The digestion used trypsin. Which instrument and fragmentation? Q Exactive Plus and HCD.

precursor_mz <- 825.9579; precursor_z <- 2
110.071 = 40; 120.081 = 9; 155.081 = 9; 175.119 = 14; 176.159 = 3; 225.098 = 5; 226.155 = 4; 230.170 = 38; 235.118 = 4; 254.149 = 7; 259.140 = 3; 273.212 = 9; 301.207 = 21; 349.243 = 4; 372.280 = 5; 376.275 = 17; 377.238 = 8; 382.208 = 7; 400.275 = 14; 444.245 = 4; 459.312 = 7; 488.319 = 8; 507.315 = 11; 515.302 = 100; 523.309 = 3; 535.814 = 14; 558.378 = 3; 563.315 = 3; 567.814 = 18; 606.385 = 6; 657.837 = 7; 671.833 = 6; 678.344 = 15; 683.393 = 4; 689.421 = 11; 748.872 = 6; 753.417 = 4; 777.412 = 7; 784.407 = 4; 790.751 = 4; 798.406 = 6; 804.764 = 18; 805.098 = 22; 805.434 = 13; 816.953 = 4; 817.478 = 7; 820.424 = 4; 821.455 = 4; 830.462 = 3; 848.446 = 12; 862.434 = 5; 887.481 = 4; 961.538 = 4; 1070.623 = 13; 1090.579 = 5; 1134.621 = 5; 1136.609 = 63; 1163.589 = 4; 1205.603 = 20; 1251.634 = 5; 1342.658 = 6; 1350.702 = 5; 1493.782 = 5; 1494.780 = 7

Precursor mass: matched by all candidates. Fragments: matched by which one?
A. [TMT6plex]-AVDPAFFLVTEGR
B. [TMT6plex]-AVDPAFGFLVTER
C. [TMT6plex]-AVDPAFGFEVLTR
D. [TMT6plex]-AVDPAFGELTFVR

C, i.e. [TMT6plex]-AVDPAFGFEVLTR.

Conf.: secure
Peak identities:
m/z 120.081: immonium F
m/z 175.119: y1
m/z 230.170: whole tag
m/z 259.140: y2-NH3
m/z 273.212: a1
m/z 301.207: b1
m/z 372.280: a2
m/z 400.275: b2
m/z 488.319: y4
m/z 515.302: b3
m/z 683.393: b5
m/z 816.953: precursor-H2O 2+
m/z 821.455: y7
m/z 830.462: b6
m/z 887.481: b7
m/z 1136.609: y10
m/z 1163.589: b9
m/z 1251.634: y11
m/z 1350.702: y12
Probably co-isolated: [TMT6plex]-FWDVALEDHPGVQM[Oxidation]VMK[TMT6plex] [z=3] - y1 376.275, y2 507.315, b2 563.315, y3 606.385, b3 678.344, y4 753.417, b4 777.412, b5 848.446, b6 961.538, b7 1090.579, y8 1134.621, b8 1205.603, b9 1342.658